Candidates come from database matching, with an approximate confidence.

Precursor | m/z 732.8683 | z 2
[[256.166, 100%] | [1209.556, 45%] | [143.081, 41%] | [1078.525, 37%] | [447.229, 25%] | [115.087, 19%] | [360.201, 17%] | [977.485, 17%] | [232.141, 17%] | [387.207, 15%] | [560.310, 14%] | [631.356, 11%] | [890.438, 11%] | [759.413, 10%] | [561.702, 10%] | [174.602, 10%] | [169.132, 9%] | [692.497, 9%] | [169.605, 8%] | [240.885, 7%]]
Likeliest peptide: (+43.01)-VIMTSMQALSGAGR - 80% / anything else - 20%
Labelled peaks:
m/z 256.17: b2+
m/z 1209.56: y12+
m/z 143.08: b1+
m/z 1078.53: y11+
m/z 447.23: y5+
m/z 115.09: a1+
m/z 360.20: y4+
m/z 977.49: y10+
m/z 232.14: y2+
m/z 387.21: b3+
m/z 560.31: y6+
m/z 631.36: y7+
m/z 890.44: y9+
m/z 759.41: y8+

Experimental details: Sample species: Nitrososphaera viennensis EN76. Sample conditions: strain: EN76; material: cells; treatment: copper limitation (TETA chelator); time: 13 days; extract: TRIzol protein extract. The digest was prepared with trypsin. Instrument of acquisition: Q Exactive Plus. Charge deconvolution was applied to those fragments whose charge was readable.